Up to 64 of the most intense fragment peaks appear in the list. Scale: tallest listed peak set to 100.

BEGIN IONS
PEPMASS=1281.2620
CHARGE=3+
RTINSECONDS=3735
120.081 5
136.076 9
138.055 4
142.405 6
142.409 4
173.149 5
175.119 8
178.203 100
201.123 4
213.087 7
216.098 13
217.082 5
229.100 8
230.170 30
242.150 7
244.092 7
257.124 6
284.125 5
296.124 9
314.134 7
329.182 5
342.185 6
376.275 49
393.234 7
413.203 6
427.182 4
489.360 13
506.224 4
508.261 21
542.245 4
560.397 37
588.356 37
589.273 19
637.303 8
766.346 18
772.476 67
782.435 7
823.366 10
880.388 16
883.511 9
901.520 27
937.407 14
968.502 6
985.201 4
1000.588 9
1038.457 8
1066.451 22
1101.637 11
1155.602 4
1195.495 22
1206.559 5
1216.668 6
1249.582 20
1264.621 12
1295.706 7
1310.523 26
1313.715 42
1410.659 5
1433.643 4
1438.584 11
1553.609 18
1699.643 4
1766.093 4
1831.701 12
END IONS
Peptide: (+229.16)-YDEEGGGEEDQDYDLSQLQQPDTVEPDAIK(+229.16)
Reliability: 0.99
PTMs: a TMT 6/10/11-plex tag on the N-terminus and a TMT 6/10/11-plex tag on K30
Calculated mass: 3840.7743 Da
Precursor error: -2.6 ppm
Cleavages seen: 22 of 29
Source protein: Cadherin-2 (Cdh2, P15116)
Species: Mus musculus
Observed mass: 3840.764 Da
Labelled peaks: 136.076 Imm-Y, 201.123 internal-LS, 213.087 internal-PD, 216.098 internal-SQ, 217.082 internal-DT, 230.170 tag ion, 242.150 internal-QL, 244.092 internal-DQ, 257.124 internal-QQ, 284.125 internal-PDA, 296.124 internal-PDT-H2O, 314.134 internal-PDT, 329.182 internal-LSQ, 376.275 y1, 393.234 b1, 413.203 internal-PDTV, 489.360 y2, 508.261 b2, 542.245 internal-PDTVE, 560.397 y3, 637.303 b3, 766.346 b4, 772.476 y5, 823.366 b5, 880.388 b6, 883.511 y6-H2O, 901.520 y6, 937.407 b7, 1000.588 y7, 1038.457 a8, 1066.451 b8, 1101.637 y8, 1195.495 b9, 1216.668 y9, 1295.706 y10-H2O, 1310.523 b10, 1313.715 y10, 1438.584 b11, 1553.609 b12, 1699.643 b13-NH3, 1831.701 b14

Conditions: Species sampled: Mus musculus. Sample details: run type: fraction series; material: liver; genotype: Hlcs floxed; time: 24 h fasted; tmt mix: eGFP-injected control and iCre-injected Hlcs liver knockout; fraction: 8. Proteins were cut into peptides with trypsin. Fragment spectra were generated by HCD and measured on Orbitrap Fusion Lumos.